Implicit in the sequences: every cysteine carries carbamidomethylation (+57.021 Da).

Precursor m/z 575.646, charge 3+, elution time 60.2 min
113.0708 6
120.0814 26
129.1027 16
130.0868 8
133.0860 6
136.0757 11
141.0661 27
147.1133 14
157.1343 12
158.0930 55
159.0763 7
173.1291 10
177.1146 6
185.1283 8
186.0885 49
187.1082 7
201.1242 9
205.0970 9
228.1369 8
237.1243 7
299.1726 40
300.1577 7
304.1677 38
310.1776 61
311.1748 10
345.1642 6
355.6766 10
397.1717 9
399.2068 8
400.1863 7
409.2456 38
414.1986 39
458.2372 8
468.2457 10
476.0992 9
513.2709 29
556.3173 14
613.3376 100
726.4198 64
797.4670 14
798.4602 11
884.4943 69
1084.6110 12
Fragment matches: 147.1133: y1 +K | 310.1776: y2 +Y | 409.2456: y3 +V | 556.3173: y4 +F | 613.3376: y5 +G | 726.4198: y6 +L | 797.4670: y7 +A | 884.4943: y8 +S | 1084.6110: y10 +SL | 186.0885: b2 +NA | 299.1726: b3 +L | 414.1986: b4 +D | 513.2709: b5 +V | 129.1027: y1-H2O | 130.0868: y1-NH3 | 397.1717: b4-NH3 | 158.0930: a2 | 141.0661: internal SA-H2O | 157.1343: internal AL-CO | 159.0763: internal SA | 173.1291: internal SL-CO | 185.1283: internal AL | 201.1242: internal SL | 205.0970: internal GF | 228.1369: internal VQ | 300.1577: internal ALD | 304.1677: internal GFV | 120.0814: F immonium | 136.0757: Y immonium
Putative IDs:
1. NALDVQSLSALGFVYK: confident
Mods: none
Order taken from the database: N1-A2, S7-L8

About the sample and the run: Species of origin: Homo sapiens. Peptide fragmentation: HCD.